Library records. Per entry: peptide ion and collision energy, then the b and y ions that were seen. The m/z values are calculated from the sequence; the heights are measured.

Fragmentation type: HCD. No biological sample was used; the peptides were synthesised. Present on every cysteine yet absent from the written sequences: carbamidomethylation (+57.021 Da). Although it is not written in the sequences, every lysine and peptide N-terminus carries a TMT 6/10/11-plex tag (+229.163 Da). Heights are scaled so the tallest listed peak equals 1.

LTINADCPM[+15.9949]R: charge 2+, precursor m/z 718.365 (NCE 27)
175.119  0.190 <y1>
343.254  0.380 <b1>
419.207  0.060 <y3>
444.302  0.180 <b2>
557.386  0.120 <b3>
579.238  0.750 <y4>
671.429  0.090 <b4>
694.265  0.020 <y5>
742.466  0.070 <b5>
765.302  0.020 <y6>
857.493  1.000 <b6>
879.345  0.050 <y7>
992.429  0.030 <y8>
1017.524  0.140 <b7>
1093.476  0.060 <y9>

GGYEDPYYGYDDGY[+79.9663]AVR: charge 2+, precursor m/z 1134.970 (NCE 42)
175.119  0.670 <y1>
274.187  0.090 <y2>
287.192  0.180 <b1>
344.213  0.320 <b2>
345.224  0.100 <y3>
507.276  0.280 <b3>
588.254  0.030 <y4>
636.319  0.310 <b4>
645.276  0.750 <y5>
751.346  1.000 <b5>
760.303  0.280 <y6>
848.399  0.060 <b6>
875.329  0.030 <y7>
1011.462  0.090 <b7>
1038.393  0.020 <y8>
1095.414  0.050 <y9>
1174.525  0.020 <b8>
1231.547  0.040 <b9>
1258.478  0.030 <y10>
1518.594  0.080 <y12>

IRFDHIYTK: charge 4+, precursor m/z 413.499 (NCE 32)
250.181  0.010 <b2^2>
300.175  0.080 <b5^3>
376.276  0.260 <y1>
381.229  0.670 <b4^2>
449.758  1.000 <b5^2>
477.323  0.540 <y2>
506.301  0.170 <b6^2>
587.832  0.010 <b7^2>
640.387  0.190 <y3>
753.471  0.010 <y4>
761.451  0.030 <b4>
898.510  0.030 <b5>

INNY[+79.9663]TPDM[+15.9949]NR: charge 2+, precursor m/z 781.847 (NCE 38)
175.119  1.000 <y1>
289.162  0.380 <y2>
343.254  0.920 <b1>
436.197  0.650 <y3>
457.297  0.420 <b2>
571.340  0.360 <b3>
648.277  0.100 <y5>
814.370  0.360 <b4>
915.417  0.650 <b5>
1127.497  0.680 <b7>

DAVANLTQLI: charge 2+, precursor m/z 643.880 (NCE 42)
132.102  0.060 <y1>
245.186  0.070 <y2>
345.197  0.100 <b1>
416.234  0.300 <b2>
515.303  0.680 <b3>
586.340  0.560 <b4>
700.383  1.000 <b5>
813.467  0.160 <b6>
914.514  0.070 <b7>
1042.573  0.020 <b8>

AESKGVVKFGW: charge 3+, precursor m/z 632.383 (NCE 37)
205.097  0.132 <y1>
262.119  0.079 <y2>
301.207  0.395 <b1>
430.250  0.592 <b2>
437.774  0.263 <b4^2>
466.284  0.237 <b5^2>
515.818  1.000 <b6^2>
517.282  0.184 <b3>
565.353  0.671 <b7^2>
689.934  0.250 <y8^2>
733.450  0.869 <y9^2>
766.445  0.908 <y4>
797.971  0.619 <y10^2>
817.516  0.053 <b9^2>
846.027  0.092 <b10^2>
865.513  0.671 <y5>
931.561  0.132 <b5>
964.582  0.132 <y6>
1021.603  0.526 <y7>
1030.630  0.276 <b6>
1129.698  0.276 <b7>

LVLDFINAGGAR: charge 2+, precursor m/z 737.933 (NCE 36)
175.119  0.250 <y1>
246.156  0.020 <y2>
303.178  0.020 <y3>
343.254  0.750 <b1>
360.199  0.060 <y4>
431.236  0.080 <y5>
442.323  0.510 <b2>
545.279  0.090 <y6>
555.407  0.190 <b3>
658.363  0.090 <y7>
670.434  0.790 <b4>
805.432  1.000 <y8>
817.502  0.420 <b5>
920.458  0.290 <y9>
930.586  0.170 <b6>
1033.542  0.490 <y10>
1044.629  0.130 <b7>
1115.666  0.070 <b8>
1132.611  0.610 <y11>
1172.688  0.040 <b9>
1229.709  0.040 <b10>
1300.746  0.090 <b11>

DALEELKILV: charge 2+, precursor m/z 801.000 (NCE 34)
231.170  0.020 <y2>
345.197  0.310 <b1>
416.234  0.170 <b2>
529.318  0.170 <b3>
629.376  1.000 <b7^2>
658.361  0.150 <b4>
685.918  1.000 <b8^2>
701.512  0.110 <y4>
742.460  0.800 <b9^2>
787.404  0.210 <b5>
814.596  0.100 <y5>
900.488  0.130 <b6>
943.639  0.090 <y6>
1072.682  0.090 <y7>
1185.766  0.070 <y8>
1256.803  0.100 <y9>

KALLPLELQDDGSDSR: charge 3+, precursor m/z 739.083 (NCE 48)
175.119  0.200 <y1>
262.151  1.000 <y2>
294.218  0.350 <b1^2>
329.736  0.740 <b2^2>
377.178  0.020 <y3>
386.278  0.680 <b3^2>
442.820  0.290 <b4^2>
464.210  0.010 <y4>
491.347  0.040 <b5^2>
521.231  0.220 <y5>
547.889  0.030 <b6^2>
587.428  0.210 <b1>
612.410  0.020 <b7^2>
636.258  0.070 <y6>
658.465  0.150 <b2>
751.285  0.020 <y7>
771.549  0.100 <b3>
884.633  0.040 <b4>
992.428  0.020 <y9>